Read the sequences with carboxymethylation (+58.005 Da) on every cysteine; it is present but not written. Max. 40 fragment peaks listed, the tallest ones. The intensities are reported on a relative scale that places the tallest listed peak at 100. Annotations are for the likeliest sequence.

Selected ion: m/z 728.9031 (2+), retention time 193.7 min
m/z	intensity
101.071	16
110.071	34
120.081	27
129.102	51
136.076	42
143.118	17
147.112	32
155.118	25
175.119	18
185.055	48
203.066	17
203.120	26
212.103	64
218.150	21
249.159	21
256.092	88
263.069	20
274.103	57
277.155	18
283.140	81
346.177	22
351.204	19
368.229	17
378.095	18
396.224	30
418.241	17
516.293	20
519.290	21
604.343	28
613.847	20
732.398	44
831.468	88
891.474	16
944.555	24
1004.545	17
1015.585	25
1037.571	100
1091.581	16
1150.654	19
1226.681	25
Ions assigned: y1 (175.119), y4 (418.241), y6 (604.343), y7 (732.398), y8 (831.468), y9 (944.555), y10 (1015.585), y12 (1226.681), y12²⁺ (613.847), a2 (203.120), int PNA (283.140), int PNAI (396.224), Imm-Q (101.071)
Top candidate: VMPNAIVQSVGVSR
Assignment confidence: near certain
Elemental formula: C62H109N19O19S
Theoretical neutral mass: 1455.7868 Da
Mass error: +3.3 ppm
Cleavages seen: 8 of 13
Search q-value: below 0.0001
Species: Callithrix jacchus
Precursor neutral mass: 1455.792 Da
Order not shown by the fragments: V1-M2, P3-N4, S9-V10, G11-S13

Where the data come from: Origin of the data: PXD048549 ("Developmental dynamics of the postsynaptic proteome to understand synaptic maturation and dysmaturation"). Species in the dataset: Callithrix jacchus and Mus musculus. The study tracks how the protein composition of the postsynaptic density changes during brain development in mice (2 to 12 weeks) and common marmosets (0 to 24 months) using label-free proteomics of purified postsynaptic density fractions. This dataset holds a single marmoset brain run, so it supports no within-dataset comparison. The sample: health: normal; time: adult; extract: postsynaptic density fraction. Digestion was done with trypsin. For these measurements the instrument was Q Exactive HF-X and fragmentation was done by HCD.